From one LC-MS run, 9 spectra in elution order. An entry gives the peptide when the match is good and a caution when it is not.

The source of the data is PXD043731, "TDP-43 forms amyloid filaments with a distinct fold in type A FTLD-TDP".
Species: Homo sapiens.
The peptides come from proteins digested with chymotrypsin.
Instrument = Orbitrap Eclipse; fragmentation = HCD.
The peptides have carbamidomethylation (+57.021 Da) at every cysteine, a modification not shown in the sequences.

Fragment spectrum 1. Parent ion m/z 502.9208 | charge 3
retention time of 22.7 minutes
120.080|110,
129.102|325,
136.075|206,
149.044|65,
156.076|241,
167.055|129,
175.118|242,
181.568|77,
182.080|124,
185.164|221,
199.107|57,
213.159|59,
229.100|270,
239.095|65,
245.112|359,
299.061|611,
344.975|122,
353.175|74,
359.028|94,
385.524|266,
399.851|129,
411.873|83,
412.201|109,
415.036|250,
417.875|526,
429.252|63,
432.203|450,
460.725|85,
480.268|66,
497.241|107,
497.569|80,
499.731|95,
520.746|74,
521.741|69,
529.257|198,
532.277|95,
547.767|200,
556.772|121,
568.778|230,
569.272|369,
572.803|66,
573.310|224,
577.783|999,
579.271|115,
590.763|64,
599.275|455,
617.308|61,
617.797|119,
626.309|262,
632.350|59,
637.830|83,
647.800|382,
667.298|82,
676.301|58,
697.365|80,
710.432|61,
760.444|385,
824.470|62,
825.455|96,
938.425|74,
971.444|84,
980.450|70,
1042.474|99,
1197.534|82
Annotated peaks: 599.275 -> y10²⁺, 432.203 -> y11³⁺, 647.800 -> y11²⁺, 156.076 -> y1, 185.164 -> a2, 399.851 -> y10³⁺, 497.241 -> p-NH3³⁺, 971.444 -> y8, 1197.534 -> y10, 697.365 -> y6, 590.763 -> y10-NH3²⁺, 213.159 -> b2
Plausible peptides: {"LVPPENCSARVQH": 0.90}

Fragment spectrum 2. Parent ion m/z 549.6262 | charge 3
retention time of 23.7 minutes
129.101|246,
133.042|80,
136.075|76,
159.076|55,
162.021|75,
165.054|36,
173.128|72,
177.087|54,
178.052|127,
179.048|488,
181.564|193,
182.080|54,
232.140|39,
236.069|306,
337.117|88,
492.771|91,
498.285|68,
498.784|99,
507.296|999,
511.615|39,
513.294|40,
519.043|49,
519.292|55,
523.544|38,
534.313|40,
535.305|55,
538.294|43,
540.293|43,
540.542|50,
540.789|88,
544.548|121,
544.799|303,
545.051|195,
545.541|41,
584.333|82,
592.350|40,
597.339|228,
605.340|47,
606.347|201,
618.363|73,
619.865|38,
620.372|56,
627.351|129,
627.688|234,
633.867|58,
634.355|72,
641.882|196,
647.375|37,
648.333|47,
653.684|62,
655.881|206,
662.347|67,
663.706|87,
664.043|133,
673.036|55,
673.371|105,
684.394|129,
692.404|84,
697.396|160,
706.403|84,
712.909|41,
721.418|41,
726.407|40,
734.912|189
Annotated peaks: 507.296 -> b9²⁺, 179.048 -> y1, 236.069 -> y2, 597.339 -> b11-H2O²⁺, 655.881 -> b12²⁺, 606.347 -> b11²⁺, 734.912 -> b14²⁺, 697.396 -> b13-H2O²⁺, 498.784 -> b9-NH3²⁺, 337.117 -> y3, 706.403 -> b13²⁺, 133.042 -> immonium C(cam), 498.285 -> b9-H2O²⁺, 159.076 -> int. TG, 726.407 -> b14-NH3²⁺, 647.375 -> b12-NH3²⁺
Plausible peptides: {"RISKRSGLDPTVTGC": 0.90}

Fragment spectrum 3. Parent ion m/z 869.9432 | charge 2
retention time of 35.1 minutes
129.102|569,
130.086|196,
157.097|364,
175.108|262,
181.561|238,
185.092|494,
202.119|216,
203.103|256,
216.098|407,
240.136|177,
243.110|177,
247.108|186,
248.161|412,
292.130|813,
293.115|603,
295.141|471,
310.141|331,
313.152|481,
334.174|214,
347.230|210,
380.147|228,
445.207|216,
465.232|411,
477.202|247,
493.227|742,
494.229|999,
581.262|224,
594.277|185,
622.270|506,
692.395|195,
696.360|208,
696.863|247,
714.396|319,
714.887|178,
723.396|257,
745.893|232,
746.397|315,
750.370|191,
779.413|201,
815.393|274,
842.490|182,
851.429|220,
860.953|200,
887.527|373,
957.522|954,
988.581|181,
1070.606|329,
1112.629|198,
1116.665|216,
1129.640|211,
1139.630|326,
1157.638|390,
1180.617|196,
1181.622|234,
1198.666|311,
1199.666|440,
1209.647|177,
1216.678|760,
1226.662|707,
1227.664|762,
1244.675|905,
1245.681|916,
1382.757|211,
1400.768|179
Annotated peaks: 494.229 -> y4, 957.522 -> b8, 1245.681 -> b11 M+1, 1244.675 -> b11, 292.130 -> y2-H2O, 1227.664 -> b11-NH3, 1216.678 -> a11, 1226.662 -> b11-H2O, 293.115 -> y2-NH3, 185.092 -> b2-H2O, 313.152 -> int. PSQ, 295.141 -> int. PSQ-H2O, 1157.638 -> b10, 310.141 -> y2, 1070.606 -> b9, 1139.630 -> b10-H2O, 714.396 -> b6, 175.108 -> a2, 203.103 -> b2, 477.202 -> y4-NH3, 1181.622 -> y10 M+1, 380.147 -> y3-NH3, 581.262 -> y5, 445.207 -> b4, 1129.640 -> a10, 1180.617 -> y10, 842.490 -> b7, 714.887 -> b13²⁺
Plausible peptides: {"TTNQIRKDLSSPSQY selected as M+1": 0.99}

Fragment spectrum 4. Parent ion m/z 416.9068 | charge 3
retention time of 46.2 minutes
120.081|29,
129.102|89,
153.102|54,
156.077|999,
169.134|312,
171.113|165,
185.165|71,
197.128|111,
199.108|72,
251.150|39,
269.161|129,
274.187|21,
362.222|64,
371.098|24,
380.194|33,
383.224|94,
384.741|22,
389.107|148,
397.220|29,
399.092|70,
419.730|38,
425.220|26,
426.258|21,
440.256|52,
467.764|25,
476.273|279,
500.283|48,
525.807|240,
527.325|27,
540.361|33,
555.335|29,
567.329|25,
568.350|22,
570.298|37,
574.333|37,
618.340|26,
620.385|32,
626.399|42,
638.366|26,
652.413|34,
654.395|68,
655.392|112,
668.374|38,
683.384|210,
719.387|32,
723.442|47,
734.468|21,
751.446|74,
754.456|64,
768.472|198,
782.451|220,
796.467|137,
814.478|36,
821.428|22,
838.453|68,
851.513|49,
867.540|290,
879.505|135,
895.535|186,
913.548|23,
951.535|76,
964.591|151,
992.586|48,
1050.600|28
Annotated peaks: 156.077 -> y1, 476.273 -> y8²⁺, 525.807 -> y9²⁺, 171.113 -> a2, 269.161 -> y2, 383.224 -> y10³⁺, 951.535 -> y8, 199.108 -> b2, 838.453 -> y7, 251.150 -> y2-H2O, 419.730 -> y7²⁺, 574.333 -> y10²⁺, 380.194 -> y3-NH3, 397.220 -> y3, 1050.600 -> y9, 638.366 -> int. PVIDRG, 567.329 -> y5, 467.764 -> y8-NH3²⁺, 821.428 -> y7-NH3
Plausible peptides: {"TPVIDRGIQLH": 0.99}

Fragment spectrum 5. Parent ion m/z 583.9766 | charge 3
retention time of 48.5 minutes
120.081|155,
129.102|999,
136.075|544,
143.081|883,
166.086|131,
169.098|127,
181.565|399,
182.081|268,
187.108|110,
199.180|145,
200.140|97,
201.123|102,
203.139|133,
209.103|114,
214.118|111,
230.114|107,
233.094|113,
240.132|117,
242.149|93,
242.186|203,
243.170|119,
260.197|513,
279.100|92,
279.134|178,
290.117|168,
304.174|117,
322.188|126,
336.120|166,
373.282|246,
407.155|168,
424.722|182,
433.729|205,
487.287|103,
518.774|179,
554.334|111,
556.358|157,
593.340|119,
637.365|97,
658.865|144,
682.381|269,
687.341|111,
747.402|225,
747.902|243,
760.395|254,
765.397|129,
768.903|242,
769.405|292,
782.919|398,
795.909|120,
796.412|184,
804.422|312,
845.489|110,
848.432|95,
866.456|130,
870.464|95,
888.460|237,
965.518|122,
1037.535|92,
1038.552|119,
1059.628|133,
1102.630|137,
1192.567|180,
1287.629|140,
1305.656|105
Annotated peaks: 143.081 -> b2, 136.075 -> immonium Y, 260.197 -> y2, 804.422 -> y14²⁺, 769.405 -> y13²⁺ M+1, 760.395 -> y13-NH3²⁺, 373.282 -> y3, 768.903 -> y13²⁺, 242.186 -> y2-H2O, 796.412 -> y14-NH3²⁺ M+1, 407.155 -> int. AGYD, 336.120 -> int. GYD, 658.865 -> y11²⁺, 1102.630 -> y9, 795.909 -> y14-NH3²⁺, 243.170 -> y2-NH3, 214.118 -> b3, 845.489 -> y7, 487.287 -> y8²⁺
Plausible peptides: {"AAAGYDVEKN(deam)NSRIKL": 0.60, "AAAGYDVEKNNSR(cit)IKL": 0.30, "AAAGYDVEKNN(deam)SRIKL": 0.10}
Localization is not certain.

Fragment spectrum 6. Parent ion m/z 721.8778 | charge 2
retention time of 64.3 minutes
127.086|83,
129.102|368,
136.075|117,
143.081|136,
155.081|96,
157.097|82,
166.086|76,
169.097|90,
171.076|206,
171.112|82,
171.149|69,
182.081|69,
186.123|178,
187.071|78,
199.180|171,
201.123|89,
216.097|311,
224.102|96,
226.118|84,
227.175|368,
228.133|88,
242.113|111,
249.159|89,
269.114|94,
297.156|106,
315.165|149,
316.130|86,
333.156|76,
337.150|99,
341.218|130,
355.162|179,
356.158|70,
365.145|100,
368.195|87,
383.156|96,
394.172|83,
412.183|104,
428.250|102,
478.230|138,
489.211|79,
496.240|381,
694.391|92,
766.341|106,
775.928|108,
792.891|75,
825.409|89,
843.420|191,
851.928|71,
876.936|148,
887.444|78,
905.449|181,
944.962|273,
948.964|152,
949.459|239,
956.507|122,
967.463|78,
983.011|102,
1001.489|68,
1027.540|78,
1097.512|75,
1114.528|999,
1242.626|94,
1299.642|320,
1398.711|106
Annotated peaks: 843.420 -> y8, 315.165 -> b3, 956.507 -> y9, 297.156 -> b3-H2O, 1242.626 -> y12, 201.123 -> b2, 825.409 -> y8-H2O, 1027.540 -> y10
Plausible peptides: {"ISNTAISISDHTAL": 0.90}

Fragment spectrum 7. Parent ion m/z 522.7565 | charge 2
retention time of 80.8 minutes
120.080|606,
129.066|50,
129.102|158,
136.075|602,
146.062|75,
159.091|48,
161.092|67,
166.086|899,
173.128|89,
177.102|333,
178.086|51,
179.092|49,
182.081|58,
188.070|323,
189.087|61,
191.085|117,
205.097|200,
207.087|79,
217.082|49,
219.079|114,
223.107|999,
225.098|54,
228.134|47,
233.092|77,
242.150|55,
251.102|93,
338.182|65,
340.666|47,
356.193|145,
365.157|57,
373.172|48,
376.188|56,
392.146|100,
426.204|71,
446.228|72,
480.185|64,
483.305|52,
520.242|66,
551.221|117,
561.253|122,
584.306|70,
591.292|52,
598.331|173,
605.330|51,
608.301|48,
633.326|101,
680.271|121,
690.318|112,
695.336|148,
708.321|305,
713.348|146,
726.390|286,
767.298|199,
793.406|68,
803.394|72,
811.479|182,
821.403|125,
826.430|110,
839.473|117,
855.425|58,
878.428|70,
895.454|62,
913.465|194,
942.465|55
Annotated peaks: 223.107 -> y2, 166.086 -> y1, 120.080 -> immonium F, 708.321 -> b6, 205.097 -> y2-H2O, 821.403 -> b7, 561.253 -> b5, 690.318 -> b6-H2O, 392.146 -> int. EDF, 803.394 -> b7-H2O, 446.228 -> b4, 878.428 -> b8, 793.406 -> a7, 161.092 -> a2, 520.242 -> int. KEDF, 189.087 -> b2, 855.425 -> y7, 376.188 -> int. DFL, 942.465 -> y8, 373.172 -> int. KED
Plausible peptides: {"TSKEDFLGF selected as M+1": 0.99}

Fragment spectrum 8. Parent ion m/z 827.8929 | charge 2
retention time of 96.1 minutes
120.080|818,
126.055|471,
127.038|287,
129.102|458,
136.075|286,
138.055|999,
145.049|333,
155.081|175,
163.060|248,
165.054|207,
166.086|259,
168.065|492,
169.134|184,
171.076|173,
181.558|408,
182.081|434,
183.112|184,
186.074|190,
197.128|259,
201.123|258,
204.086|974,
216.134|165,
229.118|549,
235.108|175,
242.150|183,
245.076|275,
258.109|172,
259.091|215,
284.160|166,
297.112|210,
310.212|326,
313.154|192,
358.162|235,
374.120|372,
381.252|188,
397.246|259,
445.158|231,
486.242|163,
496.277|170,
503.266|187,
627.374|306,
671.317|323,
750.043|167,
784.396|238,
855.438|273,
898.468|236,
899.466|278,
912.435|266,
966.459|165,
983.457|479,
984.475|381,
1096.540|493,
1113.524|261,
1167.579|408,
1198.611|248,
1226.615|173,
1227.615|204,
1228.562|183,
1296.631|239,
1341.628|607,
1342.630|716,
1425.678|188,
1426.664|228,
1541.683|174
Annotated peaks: 120.080 -> immonium F, 1342.630 -> b12 M+1, 1341.628 -> b12, 229.118 -> b2, 1096.540 -> y9, 983.457 -> y8, 1167.579 -> y10, 374.120 -> int. DEE, 671.317 -> b6, 899.466 -> b8 M+1, 166.086 -> y1, 201.123 -> a2, 1198.611 -> a11, 1296.631 -> y11, 898.468 -> b8, 358.162 -> b3, 445.158 -> int. DEEA, 1227.615 -> b11 M+1, 313.154 -> y2, 1425.678 -> y12, 1226.615 -> b11
Plausible peptides: {"IDEEALARAQEDFF selected as M+1": 0.99}

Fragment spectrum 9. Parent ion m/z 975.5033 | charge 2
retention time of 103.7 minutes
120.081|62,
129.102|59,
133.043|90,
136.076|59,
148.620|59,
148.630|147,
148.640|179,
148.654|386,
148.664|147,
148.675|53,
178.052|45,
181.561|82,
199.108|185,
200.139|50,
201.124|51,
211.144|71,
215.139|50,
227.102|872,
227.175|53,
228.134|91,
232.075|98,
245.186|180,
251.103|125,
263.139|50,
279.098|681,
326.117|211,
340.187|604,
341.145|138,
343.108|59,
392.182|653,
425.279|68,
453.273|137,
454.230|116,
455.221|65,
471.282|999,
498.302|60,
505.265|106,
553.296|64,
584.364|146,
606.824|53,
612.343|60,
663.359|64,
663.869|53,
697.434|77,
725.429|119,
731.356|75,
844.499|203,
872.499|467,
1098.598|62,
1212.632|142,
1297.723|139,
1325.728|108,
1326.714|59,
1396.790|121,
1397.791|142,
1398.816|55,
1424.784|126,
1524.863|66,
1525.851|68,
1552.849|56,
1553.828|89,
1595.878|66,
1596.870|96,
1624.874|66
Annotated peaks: 872.499 -> b7, 326.117 -> y2, 844.499 -> a7, 1397.791 -> a12 M+1, 1212.632 -> b10, 1297.723 -> a11, 1424.784 -> b12, 1396.790 -> a12, 725.429 -> b6, 1325.728 -> b11, 133.043 -> immonium C(cam), 697.434 -> a6, 663.359 -> b11²⁺, 120.081 -> immonium F, 1098.598 -> b9, 498.302 -> b4, 612.343 -> b5, 1552.849 -> b13, 606.824 -> b10²⁺, 201.124 -> a2
Plausible peptides: {"DLIRNLFPENLVQACF selected as M+1": 0.99}